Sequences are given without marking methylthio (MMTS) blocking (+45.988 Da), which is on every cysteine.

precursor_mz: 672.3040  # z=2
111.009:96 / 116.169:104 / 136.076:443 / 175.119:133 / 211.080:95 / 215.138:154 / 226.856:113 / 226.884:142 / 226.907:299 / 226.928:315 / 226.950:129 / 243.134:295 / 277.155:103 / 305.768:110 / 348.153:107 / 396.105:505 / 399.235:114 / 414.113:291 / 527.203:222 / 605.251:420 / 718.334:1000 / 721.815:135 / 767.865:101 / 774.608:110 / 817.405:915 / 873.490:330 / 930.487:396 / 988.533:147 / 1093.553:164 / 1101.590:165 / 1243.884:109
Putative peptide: CTYLVLDEADR
Reliability: secure
Elemental formula: C56H90N14O20S2; Calculated mass: 1342.5897 Da; Matched intensity: 59%; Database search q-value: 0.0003; Organism: Homo sapiens; Residues the ladder does not order: C1-T2, D7-D10
Peak assignments: 136.076: imm. Y, 175.119: y1, 277.155: internal-YL, 396.105: b3-H2O, 414.113: b3, 527.203: b4, 605.251: y5, 718.334: y6, 817.405: y7, 930.487: y8, 1093.553: y9

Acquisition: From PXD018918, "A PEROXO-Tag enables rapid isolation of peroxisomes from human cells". Material from Homo sapiens was analysed. Sample conditions: strain: HEK293T; material: peroxisome immunoprecipitate; extract: anti-HA immunoprecipitation (PEROXO-IP); pool: Control-PEROXO and HA-PEROXO cells combined, high pH fractionated. Digestion: trypsin. Instrument: Q Exactive HF-X; fragmentation: HCD.